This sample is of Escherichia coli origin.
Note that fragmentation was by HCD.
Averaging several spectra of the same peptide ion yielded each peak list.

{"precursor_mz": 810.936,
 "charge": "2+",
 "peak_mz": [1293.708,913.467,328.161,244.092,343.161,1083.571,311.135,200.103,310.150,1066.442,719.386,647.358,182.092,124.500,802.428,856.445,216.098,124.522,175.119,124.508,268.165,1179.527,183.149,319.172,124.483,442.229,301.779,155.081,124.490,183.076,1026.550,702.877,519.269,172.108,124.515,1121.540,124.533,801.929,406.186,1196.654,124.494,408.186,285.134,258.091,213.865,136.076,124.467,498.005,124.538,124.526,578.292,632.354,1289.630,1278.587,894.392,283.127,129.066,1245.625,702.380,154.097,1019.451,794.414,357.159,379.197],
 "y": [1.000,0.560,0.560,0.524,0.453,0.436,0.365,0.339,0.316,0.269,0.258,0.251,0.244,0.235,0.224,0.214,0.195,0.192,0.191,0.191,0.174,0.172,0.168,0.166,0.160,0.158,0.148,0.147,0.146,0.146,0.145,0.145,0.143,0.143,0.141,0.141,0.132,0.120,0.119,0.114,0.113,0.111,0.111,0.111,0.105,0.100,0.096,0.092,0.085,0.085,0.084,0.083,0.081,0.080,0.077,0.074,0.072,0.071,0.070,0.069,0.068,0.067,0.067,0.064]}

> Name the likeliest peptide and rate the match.
* QAQPLGLGHSILC[Carbamidomethyl]AR	confident

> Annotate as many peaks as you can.
172.108 [a2+] | 175.119 [y1+] | 182.092 [b2-H2O+] | 183.076 [b2-NH3+] | 200.103 [b2+] | 268.165 [PLG internal] | 310.150 [b3-H2O+] | 311.135 [b3-NH3+] | 328.161 [b3+] | 406.186 [y3+] | 408.186 [b4-NH3+] | 519.269 [y4+] | 578.292 [b6-NH3+] | 632.354 [y5+] | 647.358 [y12++] | 702.877 [y13-NH3++] | 719.386 [y6+] | 801.929 [prec-H2O++] | 802.428 [prec-NH3++] | 856.445 [y7+] | 913.467 [y8+] | 1026.550 [y9+] | 1083.571 [y10+] | 1196.654 [y11+] | 1293.708 [y12+]

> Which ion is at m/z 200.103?
Identity of m/z 200.103: b2+ - the first 2 residues (QA), charge 1+.

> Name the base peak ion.
m/z 1293.708 is y12+: the last 12 residues (PLGLGHSILCAR), charge 1+.

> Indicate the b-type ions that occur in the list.
b2 and b3.